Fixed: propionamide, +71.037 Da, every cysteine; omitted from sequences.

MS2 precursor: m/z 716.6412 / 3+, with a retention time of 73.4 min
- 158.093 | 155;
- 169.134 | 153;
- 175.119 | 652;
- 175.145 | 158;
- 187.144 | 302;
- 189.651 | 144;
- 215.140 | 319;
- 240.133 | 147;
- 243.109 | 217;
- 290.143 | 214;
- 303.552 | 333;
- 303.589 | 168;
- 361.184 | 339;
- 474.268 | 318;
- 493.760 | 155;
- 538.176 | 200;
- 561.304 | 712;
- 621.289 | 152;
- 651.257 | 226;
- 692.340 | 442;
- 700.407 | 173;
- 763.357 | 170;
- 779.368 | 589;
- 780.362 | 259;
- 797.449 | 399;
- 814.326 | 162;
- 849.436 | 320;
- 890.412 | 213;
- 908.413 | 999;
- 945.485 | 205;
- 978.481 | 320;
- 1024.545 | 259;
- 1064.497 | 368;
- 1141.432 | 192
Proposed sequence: N(+0.98)GSYDIGMACGVESMSLADR
Confidence in the match: 0.95
Modifications: deamidation on N1 | Formula: C86H138N24O34S3 | Monoisotopic mass: 2146.8969 Da | Mass error: +2.2 ppm | Intensity explained: 55% | From protein: Acetyl-CoA acyltransferase 1 (ACAA1, Q3ZC41) | Residues: 139-158 | Precursor neutral mass: 2146.902 Da | Residues whose order the peaks leave open: N1-D5, G7-C10
Fragment annotation: 158.093: y1-NH3+; 175.119: y1+; 290.143: y2+; 361.184: y3+; 474.268: y4+; 538.176: b5+; 561.304: y5+; 651.257: b6+; 692.340: y6+; 779.368: y7+; 890.412: y8-H2O+; 908.413: y8+; 1064.497: y10+; 1141.432: b11+

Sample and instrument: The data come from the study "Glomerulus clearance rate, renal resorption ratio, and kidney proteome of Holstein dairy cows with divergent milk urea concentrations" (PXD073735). Species sampled: Bos taurus. Proteins were subjected to digestion with trypsin. Spectra were acquired on Q Exactive HF.